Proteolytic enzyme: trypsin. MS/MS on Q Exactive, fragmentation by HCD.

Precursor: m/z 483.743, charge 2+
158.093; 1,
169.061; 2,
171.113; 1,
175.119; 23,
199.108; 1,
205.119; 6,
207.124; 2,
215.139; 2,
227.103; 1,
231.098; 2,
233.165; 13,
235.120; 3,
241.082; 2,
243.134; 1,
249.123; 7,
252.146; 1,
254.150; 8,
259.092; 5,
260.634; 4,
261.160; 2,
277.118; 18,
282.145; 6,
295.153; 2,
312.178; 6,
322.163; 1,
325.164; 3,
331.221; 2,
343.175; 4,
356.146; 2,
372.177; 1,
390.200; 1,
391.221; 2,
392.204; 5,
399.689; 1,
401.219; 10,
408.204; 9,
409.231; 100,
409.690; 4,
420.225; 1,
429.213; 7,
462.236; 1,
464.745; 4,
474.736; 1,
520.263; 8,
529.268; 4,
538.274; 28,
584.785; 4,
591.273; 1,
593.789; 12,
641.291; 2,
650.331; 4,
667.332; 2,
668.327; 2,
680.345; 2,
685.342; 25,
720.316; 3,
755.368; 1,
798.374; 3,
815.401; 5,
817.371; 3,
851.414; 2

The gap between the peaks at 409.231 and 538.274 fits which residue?
A difference of 129.043 is observed; it matches glutamate (E), residue mass 129.043.

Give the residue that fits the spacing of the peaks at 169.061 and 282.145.
Gap: 113.084 | Match: leucine or isoleucine (L/I) | Residue mass: 113.084

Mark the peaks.
y1-NH3 158.093; b2 169.061; int GI 171.113; y1 175.119; int EP-CO 199.108; int PH-CO 207.124; int EP 227.103; int IF-CO 233.165; int PH 235.120; int FE-CO 249.123; a3 254.150; y4-H2O^2+ 260.634; int IF 261.160; int FE 277.118; b3 282.145; y2-NH3 295.153; y2 312.178; y5^2+ 343.175; int IFE 390.200; y3-H2O 391.221; y3-NH3 392.204; a4 401.219; y3 409.231; b4 429.213; parent-H2O^2+ 474.736; y4-H2O 520.263; y4 538.274; y5-H2O 667.332; y5 685.342

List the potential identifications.
(pyro)-QGIFEPHR
Estimated probability: 99%

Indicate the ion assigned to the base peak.
Ion: y3. m/z: 409.231. Corresponds to the last 3 residues (PHR), charge 1+.

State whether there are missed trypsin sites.
No missed cleavages.

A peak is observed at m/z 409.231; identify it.
mz=409.231; ion=y3; description=the last 3 residues (PHR), charge 1+